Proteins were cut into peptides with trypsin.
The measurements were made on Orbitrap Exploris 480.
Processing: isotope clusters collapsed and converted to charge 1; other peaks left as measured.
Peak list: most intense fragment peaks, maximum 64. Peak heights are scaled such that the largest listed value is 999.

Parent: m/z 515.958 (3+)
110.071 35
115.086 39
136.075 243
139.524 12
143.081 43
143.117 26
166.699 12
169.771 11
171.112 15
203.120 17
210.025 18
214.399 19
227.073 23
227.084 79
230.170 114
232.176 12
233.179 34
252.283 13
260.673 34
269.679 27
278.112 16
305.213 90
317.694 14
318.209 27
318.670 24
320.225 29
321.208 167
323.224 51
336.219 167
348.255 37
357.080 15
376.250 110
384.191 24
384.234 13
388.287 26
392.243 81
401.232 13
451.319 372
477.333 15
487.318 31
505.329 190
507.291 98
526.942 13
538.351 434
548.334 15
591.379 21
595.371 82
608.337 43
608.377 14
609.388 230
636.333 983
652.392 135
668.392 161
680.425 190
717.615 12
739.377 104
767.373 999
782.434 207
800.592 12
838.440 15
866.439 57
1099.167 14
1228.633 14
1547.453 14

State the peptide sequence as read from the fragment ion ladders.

Precursor record: m/z 515.958 | charge 3+ | neutral mass 1544.852 Da.

From a start of water plus a proton (19.018), the y ions read from the C-terminal end:
y1 451.319: +432.301 = K(+304.21)
y2 538.351: +87.032 = S
y3 609.388: +71.037 = A
y4 680.425: +71.037 = A
From the final y ion to the full peptide (MH+): 865.43 = a stretch of undetermined residues

With a proton (1.007) as the starting point, the b ladder from the N-terminus reads:
b1 376.250: +375.243 = A with the terminal +304.21
b2 507.291: +131.041 = M
b3 636.333: +129.042 = E
b4 767.373: +131.040 = M
b5 866.439: +99.066 = V

Matched peptide: (tmtpro)-AMEMVAASK(tmtpro). Calculated mass: 1544.855 Da.

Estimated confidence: 99%
Assigned peaks:
m/z 115.086: int AA-CO
m/z 143.081: int AA
m/z 143.117: int VA-CO
m/z 171.112: int VA
m/z 260.673: y_2-H2O^2
m/z 269.679: y_2^2
m/z 305.213: intact tag
m/z 348.255: a_1
m/z 376.250: b_1
m/z 451.319: y_1
m/z 507.291: b_2
m/z 538.351: y_2
m/z 591.379: y_3-H2O
m/z 608.337: a_3
m/z 609.388: y_3
m/z 636.333: b_3
m/z 680.425: y_4
m/z 739.377: a_4
m/z 767.373: b_4
m/z 866.439: b_5